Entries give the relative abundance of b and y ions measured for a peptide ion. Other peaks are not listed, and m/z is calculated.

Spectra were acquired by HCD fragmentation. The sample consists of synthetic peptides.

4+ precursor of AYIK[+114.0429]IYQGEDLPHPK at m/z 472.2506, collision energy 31
147.113	16	y1
235.108	48	b2
239.642	9	y4^2
244.166	78	y2
295.668	2	b4^2
296.184	5	y5^2
348.192	11	b3
352.211	4	b5^2
353.698	4	y6^2
381.224	18	y3
395.196	5	y10^3
446.730	18	y8^2
478.277	100	y4
510.759	5	y9^2
590.330	18	b4
591.361	27	y5
648.833	4	y11^2
703.414	15	b5
706.388	57	y6
769.902	5	y12^2
835.431	11	y7
866.477	3	b6
892.452	54	y8
1020.511	5	y9
1183.574	5	y10

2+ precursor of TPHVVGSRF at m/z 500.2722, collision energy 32
166.086	3	y1
199.108	4	b2
336.167	8	b3
401.222	100	y7^2
417.733	3	b8^2
435.235	4	b4
449.748	17	y8^2
466.241	16	y4
565.309	85	y5
664.378	54	y6
801.437	25	y7

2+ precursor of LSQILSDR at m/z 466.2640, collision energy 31
175.119	21	y1
201.123	16	b2
245.635	6	y4^2
290.146	6	y2
329.182	21	b3
366.206	2	y6^2
377.178	46	y3
409.722	1	y7^2
442.266	6	b4
490.262	100	y4
603.346	83	y5
731.405	51	y6
818.437	56	y7

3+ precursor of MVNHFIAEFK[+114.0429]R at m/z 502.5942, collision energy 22
175.119	10	y1
231.116	15	b2
282.666	16	y3^2
315.147	14	b5^2
347.188	14	y4^2
371.689	14	b6^2
382.706	35	y5^2
407.207	19	b7^2
417.257	25	y2
439.248	3	y6^2
471.729	15	b8^2
482.218	5	b4
564.325	73	y3
581.312	9	y8^2
629.286	35	b5
638.333	100	y9^2
687.867	83	y10^2
693.368	72	y4
742.370	41	b6
764.405	91	y5
813.408	31	b7
877.489	8	y6
942.450	22	b8
1024.557	4	y7

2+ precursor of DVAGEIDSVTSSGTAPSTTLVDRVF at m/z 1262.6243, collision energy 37
215.103	45	b2
286.140	27	b3
343.161	26	b4
421.256	85	y3
472.204	51	b5
536.283	26	y4
585.288	13	b6
635.351	18	y5
700.315	6	b7
748.435	14	y6
787.347	12	b8
849.483	10	y7
950.531	11	y8
1037.563	9	y9
1134.615	100	y10
1205.652	33	y11
1306.700	8	y12
1363.722	23	y13
1450.754	14	y14
1537.786	9	y15
1638.833	9	y16